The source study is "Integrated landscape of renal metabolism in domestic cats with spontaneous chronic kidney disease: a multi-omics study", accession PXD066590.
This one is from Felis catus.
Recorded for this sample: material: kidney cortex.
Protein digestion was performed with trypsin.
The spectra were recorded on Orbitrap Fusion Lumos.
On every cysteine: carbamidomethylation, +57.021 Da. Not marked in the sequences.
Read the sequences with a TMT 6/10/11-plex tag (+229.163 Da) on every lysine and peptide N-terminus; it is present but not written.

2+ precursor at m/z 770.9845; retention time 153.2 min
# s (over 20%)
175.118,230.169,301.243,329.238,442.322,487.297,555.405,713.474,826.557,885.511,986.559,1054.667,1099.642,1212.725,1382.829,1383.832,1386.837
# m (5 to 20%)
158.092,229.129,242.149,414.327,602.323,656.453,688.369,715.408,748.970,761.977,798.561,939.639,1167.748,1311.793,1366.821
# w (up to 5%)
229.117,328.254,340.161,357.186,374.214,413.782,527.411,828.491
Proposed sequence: VLLTGLLDLQAR, confident
Mods: only the fixed ones
Elemental formula: C67[13C]4H126N17[15N]O19
Precursor mass error: -0.4 ppm
Matched intensity: 82%
Bonds covered: 10 of 11
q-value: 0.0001
From protein: 4-aminobutyrate aminotransferase, mitochondrial (ABAT, A0ABI7WPM3)
Protein positions: 414-425
Organism: Felis catus
Neutral mass: 1539.954 Da
Order not fixed by the main ion series: Q10-A11
Annotated peaks:
158.092 y1-NH3
175.118 y1
229.117 LD internal
229.129 y2-NH3
230.169 cleaved tag
242.149 LQ internal
301.243 a1
329.238 b1
357.186 y3-NH3
374.214 y3
414.327 a2
442.322 b2
487.297 y4
527.411 a3
555.405 b3
602.323 y5
656.453 b4
713.474 b5
715.408 y6
761.977 p-H2O²⁺
798.561 a6
826.557 b6
828.491 y7
885.511 y8
939.639 b7
986.559 y9
1054.667 b8
1099.642 y10
1167.748 b9
1212.725 y11